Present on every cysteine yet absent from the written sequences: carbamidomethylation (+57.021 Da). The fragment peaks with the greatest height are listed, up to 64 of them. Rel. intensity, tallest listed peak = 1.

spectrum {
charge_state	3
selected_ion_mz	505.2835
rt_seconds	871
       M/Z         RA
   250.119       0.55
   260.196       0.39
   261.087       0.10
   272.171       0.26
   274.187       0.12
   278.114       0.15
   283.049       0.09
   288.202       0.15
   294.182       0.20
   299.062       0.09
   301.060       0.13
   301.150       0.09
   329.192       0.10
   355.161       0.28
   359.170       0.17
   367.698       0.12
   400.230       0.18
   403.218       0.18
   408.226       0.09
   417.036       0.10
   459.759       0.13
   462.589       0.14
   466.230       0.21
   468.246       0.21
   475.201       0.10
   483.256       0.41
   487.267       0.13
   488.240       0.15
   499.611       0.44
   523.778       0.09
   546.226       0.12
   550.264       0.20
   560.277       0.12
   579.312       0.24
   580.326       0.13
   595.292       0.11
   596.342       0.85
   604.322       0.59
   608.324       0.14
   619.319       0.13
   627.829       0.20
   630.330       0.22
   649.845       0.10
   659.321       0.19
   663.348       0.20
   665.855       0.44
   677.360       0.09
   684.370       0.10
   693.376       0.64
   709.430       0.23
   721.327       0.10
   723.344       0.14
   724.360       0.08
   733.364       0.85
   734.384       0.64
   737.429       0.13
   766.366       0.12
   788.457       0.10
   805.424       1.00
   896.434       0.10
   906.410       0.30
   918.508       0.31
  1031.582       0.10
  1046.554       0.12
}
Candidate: KPEQILAGCKEIK
Estimated confidence: high
Alternative assignments: none
Mods: only the fixed ones
Molecular formula: C66H116N18O20S
Precursor error: -3.1 ppm
Matched intensity: 49%
Bonds covered: 9 of 12
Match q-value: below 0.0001
Observed mass: 1512.829 Da
Residues whose order the peaks leave open: P2-E3, C9-E11
Assignments: 260.196 [y2] | 355.161 [internal PEQ] | 367.698 [y6^2] | 403.218 [y7^2] | 459.759 [y8^2] | 462.589 [y12^3] | 466.230 [b4-NH3] | 468.246 [internal PEQI] | 483.256 [b4] | 499.611 [parent-NH3^3] | 579.312 [b5-NH3] | 580.326 [y10^2] | 596.342 [b5] | 619.319 [b11-NH3^2] | 627.829 [b11^2] | 677.360 [y5] | 684.370 [b12^2] | 693.376 [y12^2] | 709.430 [b6] | 734.384 [y6] | 805.424 [y7] | 918.508 [y8] | 1031.582 [y9]
Looks chimeric with: NYEGFAGPR (2+), giving 272.171 [y2] | 278.114 [b2] | 329.192 [y3] | 400.230 [y4] | 604.322 [y6] | 733.364 [y7]

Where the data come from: Sample: Myxococcus xanthus. Experimental condition: material: cells; treatment: biotin 100 µM and cephalexin 35 µg/ml; time: 4 h; medium: 1% CTT liquid medium; extract: streptavidin enrichment of biotinylated proteins, on-bead tryptic digest. Enzyme used for proteolysis: trypsin. Peptides were fragmented with HCD and the spectra were recorded on Orbitrap Exploris 480.